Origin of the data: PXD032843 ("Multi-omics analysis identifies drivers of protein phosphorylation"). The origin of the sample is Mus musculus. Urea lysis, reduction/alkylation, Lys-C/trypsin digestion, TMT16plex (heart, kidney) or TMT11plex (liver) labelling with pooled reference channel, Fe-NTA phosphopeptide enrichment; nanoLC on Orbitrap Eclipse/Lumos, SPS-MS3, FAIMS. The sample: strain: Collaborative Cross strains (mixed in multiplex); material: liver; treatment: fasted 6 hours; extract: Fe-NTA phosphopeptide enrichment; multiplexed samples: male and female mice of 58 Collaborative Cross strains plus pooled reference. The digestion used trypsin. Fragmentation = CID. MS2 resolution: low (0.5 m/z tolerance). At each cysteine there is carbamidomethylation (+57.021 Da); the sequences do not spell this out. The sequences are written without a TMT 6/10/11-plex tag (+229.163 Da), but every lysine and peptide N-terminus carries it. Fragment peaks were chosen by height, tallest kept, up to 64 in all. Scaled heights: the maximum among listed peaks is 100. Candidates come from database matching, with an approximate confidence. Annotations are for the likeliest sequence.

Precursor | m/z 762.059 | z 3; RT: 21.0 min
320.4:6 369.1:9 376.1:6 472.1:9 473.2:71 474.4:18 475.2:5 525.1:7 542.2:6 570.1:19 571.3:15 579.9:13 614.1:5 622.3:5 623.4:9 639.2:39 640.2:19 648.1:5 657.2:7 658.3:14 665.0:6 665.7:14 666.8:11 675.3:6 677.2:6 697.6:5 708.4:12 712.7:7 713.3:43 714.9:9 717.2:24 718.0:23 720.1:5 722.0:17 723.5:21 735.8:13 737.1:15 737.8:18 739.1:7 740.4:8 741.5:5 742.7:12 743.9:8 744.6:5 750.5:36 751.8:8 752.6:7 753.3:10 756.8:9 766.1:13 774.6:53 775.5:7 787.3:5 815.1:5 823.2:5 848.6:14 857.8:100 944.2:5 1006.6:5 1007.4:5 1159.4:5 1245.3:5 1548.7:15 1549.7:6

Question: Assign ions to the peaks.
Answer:
320.4 → y4-H3PO4^2
369.1 → y4^2
376.1 → y1
472.1 → b6^2
473.2 → y2
474.4 → y2 M+1
542.2 → y3-H3PO4
579.9 → b8^2
623.4 → b9^2
639.2 → y4-H3PO4
658.3 → b10-NH3^2 or b10-H2O^2
722.0 → b11-H2O^2
735.8 → y11^2
737.1 → y4
774.6 → b12^2
857.8 → b14-H3PO4^2

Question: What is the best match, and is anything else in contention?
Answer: RETVVESQSSQSPS(ph)PK
Confidence in the match: 98%

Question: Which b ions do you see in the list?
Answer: b6, b8, b9 and b12.

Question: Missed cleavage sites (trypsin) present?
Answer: Missed cleavages: 1; C-terminal to R1.

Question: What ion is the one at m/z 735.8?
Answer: It is y11^2 at m/z 735.8: the last 11 residues (ESQSSQSPSPK), charge 2+.

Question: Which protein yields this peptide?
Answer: MKIAA3013 protein (Scaf11, Q6ZPE9), residues 873 to 888.